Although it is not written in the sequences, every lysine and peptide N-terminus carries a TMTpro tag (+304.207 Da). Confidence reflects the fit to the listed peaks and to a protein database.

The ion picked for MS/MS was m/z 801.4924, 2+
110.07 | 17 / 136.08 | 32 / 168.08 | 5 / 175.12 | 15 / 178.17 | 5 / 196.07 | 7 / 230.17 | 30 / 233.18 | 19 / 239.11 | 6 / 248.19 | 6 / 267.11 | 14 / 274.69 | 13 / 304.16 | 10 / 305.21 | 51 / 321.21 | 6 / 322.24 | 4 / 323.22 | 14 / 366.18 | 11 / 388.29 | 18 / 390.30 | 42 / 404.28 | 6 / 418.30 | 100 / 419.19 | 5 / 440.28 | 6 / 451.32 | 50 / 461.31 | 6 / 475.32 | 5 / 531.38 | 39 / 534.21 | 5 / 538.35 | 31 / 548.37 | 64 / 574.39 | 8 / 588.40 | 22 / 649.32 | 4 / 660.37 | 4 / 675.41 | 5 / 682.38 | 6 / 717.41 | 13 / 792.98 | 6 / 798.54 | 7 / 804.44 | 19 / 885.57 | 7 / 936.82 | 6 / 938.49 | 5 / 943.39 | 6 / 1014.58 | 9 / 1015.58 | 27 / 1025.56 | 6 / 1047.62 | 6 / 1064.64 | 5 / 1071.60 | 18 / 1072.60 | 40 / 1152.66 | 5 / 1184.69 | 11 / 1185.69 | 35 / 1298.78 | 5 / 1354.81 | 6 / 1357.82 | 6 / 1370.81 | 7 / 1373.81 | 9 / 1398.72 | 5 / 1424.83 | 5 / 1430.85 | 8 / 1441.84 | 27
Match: no reliable match
Measured neutral mass: 1600.970 Da

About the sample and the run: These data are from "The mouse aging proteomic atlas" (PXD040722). The sample was sourced from Mus musculus. Conditions of this sample: strain: C57BL/6J; genotype: wild type; mixed in run: ages 6, 15, 24 and 30 months. The peptides come from proteins digested with trypsin. The spectra were recorded on Orbitrap Fusion Lumos.